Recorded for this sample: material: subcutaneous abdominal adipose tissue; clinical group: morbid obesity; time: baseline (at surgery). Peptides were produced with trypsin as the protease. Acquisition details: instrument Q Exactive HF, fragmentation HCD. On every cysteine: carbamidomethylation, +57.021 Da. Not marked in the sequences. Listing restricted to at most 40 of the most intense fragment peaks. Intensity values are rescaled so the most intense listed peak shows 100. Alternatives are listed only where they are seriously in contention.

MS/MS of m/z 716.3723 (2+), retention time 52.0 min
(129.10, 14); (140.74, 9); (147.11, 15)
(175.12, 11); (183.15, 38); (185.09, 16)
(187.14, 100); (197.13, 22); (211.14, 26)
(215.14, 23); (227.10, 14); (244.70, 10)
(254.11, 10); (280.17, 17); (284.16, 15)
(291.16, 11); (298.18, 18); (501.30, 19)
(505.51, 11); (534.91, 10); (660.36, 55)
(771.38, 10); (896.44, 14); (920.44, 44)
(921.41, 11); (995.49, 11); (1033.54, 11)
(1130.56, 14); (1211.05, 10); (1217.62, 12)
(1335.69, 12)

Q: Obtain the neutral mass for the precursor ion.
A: In daltons, 1430.730, from (m/z − 1.00728) × 2.

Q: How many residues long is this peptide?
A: Its length is 13 residues.

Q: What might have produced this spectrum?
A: ITSPLMEPSSIEK
Posterior probability: 0.99

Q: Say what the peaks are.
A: 187.14 -> a2, 660.36 -> y6, 920.44 -> y8, 183.15 -> int PL-CO, 211.14 -> int PL, 215.14 -> b2, 197.13 -> b2-H2O, 298.18 -> int SPL, 280.17 -> int SPL-H2O, 185.09 -> int SP, 284.16 -> b3-H2O, 147.11 -> y1, 129.10 -> y1-H2O, 1130.56 -> y10, 227.10 -> int EP, 1217.62 -> y11, 1033.54 -> y9, 771.38 -> y7-H2O

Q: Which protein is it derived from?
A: Proteasome subunit alpha type-5 (PSMA5, P28066), residues 54 to 66.